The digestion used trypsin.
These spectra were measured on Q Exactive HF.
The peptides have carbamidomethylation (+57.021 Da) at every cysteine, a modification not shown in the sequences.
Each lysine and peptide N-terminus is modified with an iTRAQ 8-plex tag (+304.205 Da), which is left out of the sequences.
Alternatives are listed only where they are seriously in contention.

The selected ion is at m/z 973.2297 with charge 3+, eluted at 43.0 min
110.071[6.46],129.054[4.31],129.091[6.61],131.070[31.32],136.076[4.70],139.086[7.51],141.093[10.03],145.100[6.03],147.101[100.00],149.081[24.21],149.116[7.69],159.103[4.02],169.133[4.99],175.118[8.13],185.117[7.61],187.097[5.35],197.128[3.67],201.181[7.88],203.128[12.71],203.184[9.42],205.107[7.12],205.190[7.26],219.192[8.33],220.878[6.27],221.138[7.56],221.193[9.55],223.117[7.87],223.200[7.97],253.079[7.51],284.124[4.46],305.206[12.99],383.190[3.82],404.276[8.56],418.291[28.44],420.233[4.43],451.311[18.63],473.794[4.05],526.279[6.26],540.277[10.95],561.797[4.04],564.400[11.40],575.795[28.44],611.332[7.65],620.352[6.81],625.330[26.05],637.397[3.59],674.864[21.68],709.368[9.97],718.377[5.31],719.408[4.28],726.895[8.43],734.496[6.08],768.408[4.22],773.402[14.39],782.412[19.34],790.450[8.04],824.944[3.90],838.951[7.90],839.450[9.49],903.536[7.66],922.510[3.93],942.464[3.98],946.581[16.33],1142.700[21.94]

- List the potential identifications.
  VTDHQGHAVVSQLVPVPDAVLK
Confidence: confident

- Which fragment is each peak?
  110.071 imm H, 284.124 internal PDA, 383.190 internal VPDA, 404.276 b1, 451.311 y1, 473.794 y6²⁺, 540.277 b7²⁺, 564.400 y2, 575.795 b8²⁺, 620.352 b3, 625.330 b9²⁺, 674.864 b10²⁺, 709.368 b11-H2O²⁺, 718.377 b11²⁺, 734.496 y4, 773.402 b12-H2O²⁺, 782.412 b12²⁺, 838.951 b13²⁺, 839.450 b13²⁺ iso1, 946.581 y6, 1142.700 y8

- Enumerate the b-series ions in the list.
  b1, b3, b7, b8, b9, b10, b11, b12 and b13.

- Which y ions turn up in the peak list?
  y1, y2, y4, y6 and y8.

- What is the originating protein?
  Alpha-mannosidase (C7M84_021358, A0A3R7QZR3), residues 545 to 566.

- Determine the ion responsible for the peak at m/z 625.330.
  m/z: 625.330 | Ion: b9²⁺ | Description: the first 9 residues (VTDHQGHAV), charge 2+